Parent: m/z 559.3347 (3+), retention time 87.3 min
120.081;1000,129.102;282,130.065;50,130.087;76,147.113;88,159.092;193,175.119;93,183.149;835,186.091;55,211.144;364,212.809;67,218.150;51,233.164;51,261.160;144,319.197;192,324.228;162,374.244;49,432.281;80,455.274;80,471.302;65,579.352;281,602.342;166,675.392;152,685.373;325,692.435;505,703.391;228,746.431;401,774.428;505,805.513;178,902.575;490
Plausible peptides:
1. LRGAGFTAPILFLTAK: very strong
Chemical formula: C80H130N20O19 | Monoisotopic mass: 1674.9821 Da | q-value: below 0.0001 | Observed mass: 1674.982 Da
Labelled peaks:
- imm F, 120.081
- int(PI-CO), 183.149
- b8, 774.428
- y6, 692.435
- y8, 902.575
- a8, 746.431
- int(PI), 211.144
- b7-H2O, 685.373
- y1-H2O, 129.102
- y5, 579.352
- b7, 703.391
- y3, 319.197
- y7, 805.513
- b6, 602.342
- int(PIL), 324.228
- y13 2+, 675.392
- int(LF), 261.160
- y1, 147.113
- b5, 455.274
- y4, 432.281
- y1-NH3, 130.087
- y2, 218.150
- int(LF-CO), 233.164
- int(ILF), 374.244

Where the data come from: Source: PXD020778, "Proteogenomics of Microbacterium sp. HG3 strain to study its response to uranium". Organism: Microbacterium sp. Sample details: strain: HG3. The digesting enzyme was trypsin. Measured on Q Exactive HF.